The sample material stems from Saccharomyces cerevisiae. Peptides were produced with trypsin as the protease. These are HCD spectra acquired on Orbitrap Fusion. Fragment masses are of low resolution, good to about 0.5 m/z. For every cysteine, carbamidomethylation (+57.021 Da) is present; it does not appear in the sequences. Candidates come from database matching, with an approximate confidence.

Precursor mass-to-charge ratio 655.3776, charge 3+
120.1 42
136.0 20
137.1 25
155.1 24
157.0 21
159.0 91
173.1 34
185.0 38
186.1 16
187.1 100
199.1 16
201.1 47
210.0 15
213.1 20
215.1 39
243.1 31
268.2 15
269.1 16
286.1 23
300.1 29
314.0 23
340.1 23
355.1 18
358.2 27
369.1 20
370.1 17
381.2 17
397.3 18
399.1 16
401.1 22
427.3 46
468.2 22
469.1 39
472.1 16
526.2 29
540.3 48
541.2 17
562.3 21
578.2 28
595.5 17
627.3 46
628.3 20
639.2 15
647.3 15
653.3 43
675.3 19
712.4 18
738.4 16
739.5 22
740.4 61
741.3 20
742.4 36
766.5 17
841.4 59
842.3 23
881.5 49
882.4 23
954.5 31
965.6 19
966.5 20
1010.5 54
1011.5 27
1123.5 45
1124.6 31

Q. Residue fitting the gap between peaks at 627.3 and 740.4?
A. With a residue mass of 113.1, leucine or isoleucine (L/I) matches the gap of 113.1.

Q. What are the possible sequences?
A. IATLSPEIGQLTLTVGSAGK(+8.01) 0.99

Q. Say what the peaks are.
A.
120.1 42 ?
136.0 20 ?
137.1 25 y1-H2O
155.1 24 y1
157.0 21 a2
159.0 91 ?
173.1 34 ?
185.0 38 b2
186.1 16 ?
187.1 100 ?
199.1 16 ?
201.1 47 ?
210.0 15 ?
213.1 20 ?
215.1 39 ?
243.1 31 ?
268.2 15 b3-H2O
269.1 16 ?
286.1 23 b3
300.1 29 ?
314.0 23 ?
340.1 23 ?
355.1 18 ?
358.2 27 ?
369.1 20 ?
370.1 17 ?
381.2 17 b4-H2O
397.3 18 ?
399.1 16 b4
401.1 22 ?
427.3 46 y5
468.2 22 b5-H2O
469.1 39 ?
472.1 16 ?
526.2 29 y6
540.3 48 ?
541.2 17 ?
562.3 21 b11++
578.2 28 ?
595.5 17 ?
627.3 46 y7
628.3 20 y7 isotope
639.2 15 ?
647.3 15 ?
653.3 43 ?
675.3 19 ?
712.4 18 b7
738.4 16 ?
739.5 22 ?
740.4 61 y8
741.3 20 y8 isotope
742.4 36 ?
766.5 17 ?
841.4 59 y9
842.3 23 y9 isotope
881.5 49 ?
882.4 23 ?
954.5 31 y10
965.6 19 ?
966.5 20 ?
1010.5 54 b10
1011.5 27 b10 isotope
1123.5 45 b11
1124.6 31 b11 isotope

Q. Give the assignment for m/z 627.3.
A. It is y7 at m/z 627.3: the last 7 residues (TVGSAGK), charge 1+.

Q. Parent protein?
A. Probable kynurenine--oxoglutarate transaminase BNA3 (BNA3, P47039), residues 252 to 271.

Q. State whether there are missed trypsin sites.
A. Count: 0.

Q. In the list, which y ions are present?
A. y1, y5, y6, y7, y8, y9 and y10.